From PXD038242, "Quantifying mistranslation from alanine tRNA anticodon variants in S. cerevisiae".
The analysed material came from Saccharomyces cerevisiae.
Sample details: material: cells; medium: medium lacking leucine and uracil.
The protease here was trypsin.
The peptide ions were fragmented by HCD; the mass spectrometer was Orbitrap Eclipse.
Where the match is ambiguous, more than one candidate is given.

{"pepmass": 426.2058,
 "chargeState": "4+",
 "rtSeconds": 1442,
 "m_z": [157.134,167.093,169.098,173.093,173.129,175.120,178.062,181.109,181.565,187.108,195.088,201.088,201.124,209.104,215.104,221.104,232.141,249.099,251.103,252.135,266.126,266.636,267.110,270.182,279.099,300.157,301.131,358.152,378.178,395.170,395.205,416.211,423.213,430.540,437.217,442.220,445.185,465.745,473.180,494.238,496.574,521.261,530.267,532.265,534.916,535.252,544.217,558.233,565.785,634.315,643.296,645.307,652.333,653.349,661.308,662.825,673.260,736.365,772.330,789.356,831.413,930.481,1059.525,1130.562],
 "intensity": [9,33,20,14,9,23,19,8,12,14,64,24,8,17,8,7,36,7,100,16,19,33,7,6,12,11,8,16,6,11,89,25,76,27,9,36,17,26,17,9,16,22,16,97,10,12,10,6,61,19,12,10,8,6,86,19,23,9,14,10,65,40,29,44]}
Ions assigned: int GH-CO at 167.09, int AE-CO at 173.09, y1 at 175.12, int HA-CO at 181.11, a2 at 187.11, int GH at 195.09, int AE at 201.09, int HA at 209.10, b2 at 215.10, y5^3 at 221.10, y2 at 232.14, int EH-H2O at 249.10, int DY-CO at 251.10, int GHA at 266.13, y4^2 at 266.64, int EH at 267.11, int VK[+42.0106] at 270.18, int DY at 279.10, int K[+42.0106]E at 300.16, int HY at 301.13, int YGH at 358.15, y3-NH3 at 378.18, int GHAE at 395.17, y3 at 395.21, y6^2 at 416.21, y10^3 at 423.21, int K[+42.0106]EH at 437.22, y11^3 at 442.22, y7^2 at 465.75, int DYGH at 473.18, y12^3 at 496.57, y8^2 at 530.27, y4 at 532.27, y13^3 at 534.92, y13^3 M+1 at 535.25, y9^2 at 565.79, y10^2 at 634.32, b11-H2O^2 at 645.31, y5 at 661.31, y11^2 at 662.83, b7 at 772.33, y6 at 831.41, y7 at 930.48, y8 at 1059.53, y9 at 1130.56
Putative peptide: VDYGHAEVK[+42.0106]EHYGR
Est. probability: 99%
Mods: acetylation on K9 | Elemental formula: C75H108N22O24 | Calculated mass: 1700.7907 Da | Matched intensity: 84% | Bonds covered: 13 of 13 | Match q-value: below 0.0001 | Measured neutral mass: 1700.794 Da